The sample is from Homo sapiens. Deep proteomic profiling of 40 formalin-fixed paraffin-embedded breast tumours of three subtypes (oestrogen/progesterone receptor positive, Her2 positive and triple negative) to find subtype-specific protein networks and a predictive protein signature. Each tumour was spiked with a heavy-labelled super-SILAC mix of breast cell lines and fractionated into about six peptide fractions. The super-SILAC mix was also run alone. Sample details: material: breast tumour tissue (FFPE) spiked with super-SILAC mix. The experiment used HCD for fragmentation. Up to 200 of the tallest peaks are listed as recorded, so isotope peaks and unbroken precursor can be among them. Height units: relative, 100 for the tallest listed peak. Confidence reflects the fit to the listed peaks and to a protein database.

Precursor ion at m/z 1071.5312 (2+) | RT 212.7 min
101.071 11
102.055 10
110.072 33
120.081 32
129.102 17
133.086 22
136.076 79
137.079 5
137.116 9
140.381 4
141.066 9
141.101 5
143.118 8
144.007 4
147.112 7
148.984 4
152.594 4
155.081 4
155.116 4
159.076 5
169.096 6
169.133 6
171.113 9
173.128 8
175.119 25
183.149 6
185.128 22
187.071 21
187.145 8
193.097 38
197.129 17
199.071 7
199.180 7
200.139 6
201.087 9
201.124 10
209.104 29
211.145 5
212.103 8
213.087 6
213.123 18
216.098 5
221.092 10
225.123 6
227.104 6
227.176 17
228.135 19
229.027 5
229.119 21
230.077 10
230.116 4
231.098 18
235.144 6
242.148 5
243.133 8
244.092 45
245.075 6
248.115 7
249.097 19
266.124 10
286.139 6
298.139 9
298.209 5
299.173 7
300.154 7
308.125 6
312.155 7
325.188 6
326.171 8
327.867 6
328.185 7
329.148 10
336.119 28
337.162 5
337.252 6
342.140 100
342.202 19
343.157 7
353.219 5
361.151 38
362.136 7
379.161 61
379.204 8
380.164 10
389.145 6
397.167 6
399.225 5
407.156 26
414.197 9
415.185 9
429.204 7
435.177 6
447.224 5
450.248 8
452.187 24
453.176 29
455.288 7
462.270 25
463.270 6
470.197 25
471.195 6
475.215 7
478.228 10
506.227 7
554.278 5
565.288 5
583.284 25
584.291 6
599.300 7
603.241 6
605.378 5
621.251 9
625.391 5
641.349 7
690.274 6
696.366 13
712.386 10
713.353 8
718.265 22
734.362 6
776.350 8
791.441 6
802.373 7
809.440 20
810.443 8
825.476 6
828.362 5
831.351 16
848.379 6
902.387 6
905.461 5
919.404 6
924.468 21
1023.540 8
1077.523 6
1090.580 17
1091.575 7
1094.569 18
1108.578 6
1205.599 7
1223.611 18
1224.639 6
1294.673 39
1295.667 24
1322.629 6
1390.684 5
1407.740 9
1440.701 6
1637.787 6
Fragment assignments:
ion	m/z
y3 +HAD	342.140
y4 +Q	470.197
y5 +L	583.284
y6 +L	696.366
y7 +L	809.440
y8 +D	924.468
y9 +V	1023.540
y10 +A	1094.569
y11 +E	1223.611
y12 +A	1294.673
y13 +L	1407.740
b2 +AD	187.071
b3 +G	244.092
b4 +Y	407.156
b5 +V	506.227
b6 +D	621.251
b8 +NL	848.379
b9 +A	919.404
y4-H2O	452.187
y4-NH3	453.176
y7-H2O	791.441
y11-H2O	1205.599
b4-H2O	389.145
b6-H2O	603.241
b7-NH3	718.265
b8-NH3	831.351
b9-NH3	902.387
a2	159.076
a3	216.098
a4	379.161
a5	478.228
int AV-CO	143.118
int AV	171.113
int LA	185.128
int GY-CO	193.097
int LL-CO	199.180
int NL-CO	200.139
int AE	201.087
int DL-CO	201.124
int HA	209.104
int GY	221.092
int LL	227.176
int NL	228.135
int DL	229.119
int DN	230.077
int LQ	242.148
int QH	266.124
int AVD	286.139
int NLA	299.173
int EAV	300.154
int VDL	328.185
int VDN	329.148
int DGY	336.119
int QHA	337.162
int DLL	342.202
int AVDL	399.225
int DNLA	414.197
int LQHA	450.248
int DLLL	455.288
Imm-Q	101.071
Imm-E	102.055
Imm-H	110.072
Imm-Y	136.076
Imm-Y isotope	137.079
a4 isotope	380.164
y5 isotope	584.291
y7 isotope	810.443
y12 isotope	1295.667
Matches: {"ADGYVDNLAEAVDLLLQHAD": "99%"}
Modifications: none; Calculated monoisotopic mass: 2141.0277 Da; Precursor mass error: +9.4 ppm; Intensity explained: 63%; Cleavages seen: 16 of 19; From protein: Phospholysine phosphohistidine inorganic pyrophosphate phosphatase (LHPP, Q9H008); Protein's organism: Homo sapiens; Measured neutral mass: 2141.048 Da; Residues the ladder does not order: A1-D2, H18-D20